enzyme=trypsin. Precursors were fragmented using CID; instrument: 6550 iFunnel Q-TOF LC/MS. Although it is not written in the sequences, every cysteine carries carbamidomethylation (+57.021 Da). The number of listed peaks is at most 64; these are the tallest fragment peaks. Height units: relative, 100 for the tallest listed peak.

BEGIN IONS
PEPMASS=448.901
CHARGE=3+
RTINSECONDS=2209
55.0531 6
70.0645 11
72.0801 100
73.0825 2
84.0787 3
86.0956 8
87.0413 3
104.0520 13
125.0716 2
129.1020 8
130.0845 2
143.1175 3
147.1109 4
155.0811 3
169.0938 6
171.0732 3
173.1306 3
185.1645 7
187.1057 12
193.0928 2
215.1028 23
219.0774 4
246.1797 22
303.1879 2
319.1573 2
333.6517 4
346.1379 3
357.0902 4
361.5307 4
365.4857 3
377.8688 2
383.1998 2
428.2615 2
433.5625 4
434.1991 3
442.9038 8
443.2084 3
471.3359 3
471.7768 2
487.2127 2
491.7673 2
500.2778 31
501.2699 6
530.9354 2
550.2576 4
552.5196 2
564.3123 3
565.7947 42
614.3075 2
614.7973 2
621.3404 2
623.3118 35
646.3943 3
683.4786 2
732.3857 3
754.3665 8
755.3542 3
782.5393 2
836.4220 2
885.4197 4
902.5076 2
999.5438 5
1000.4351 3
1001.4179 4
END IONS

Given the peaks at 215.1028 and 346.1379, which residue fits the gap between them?
The match is methionine (M): gap 131.0351, residue mass 131.0405.

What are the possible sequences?
VDMPGLDKQDVK
Posterior probability: 99%

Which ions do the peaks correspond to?
72.0801: imm V
565.7947: y10++
623.3118: y11++
500.2778: y9++
215.1028: b2
246.1797: y2
104.0520: imm M
187.1057: a2
70.0645: imm P
86.0956: imm L/I
129.1020: y1-H2O
442.9038: precursor-H2O+++
999.5438: y9
147.1109: y1
550.2576: b10++
346.1379: b3
732.3857: y6
155.0811: int PG
614.7973: y11-NH3++
130.0845: y1-NH3
487.2127: int DKQD
73.0825: imm V isotope
614.3075: y11-H2O++
902.5076: y8
491.7673: y9-NH3++

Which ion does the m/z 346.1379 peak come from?
The peak at m/z 346.1379 belongs to b3, i.e. the first 3 residues (VDM), charge 1+.

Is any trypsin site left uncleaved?
Cleavage did not occur after K8; the total is 1.

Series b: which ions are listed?
b2, b3 and b10.

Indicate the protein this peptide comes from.
SHSP domain-containing protein (L484_001270, W9T1J8, Morus notabilis), residues 133 to 144.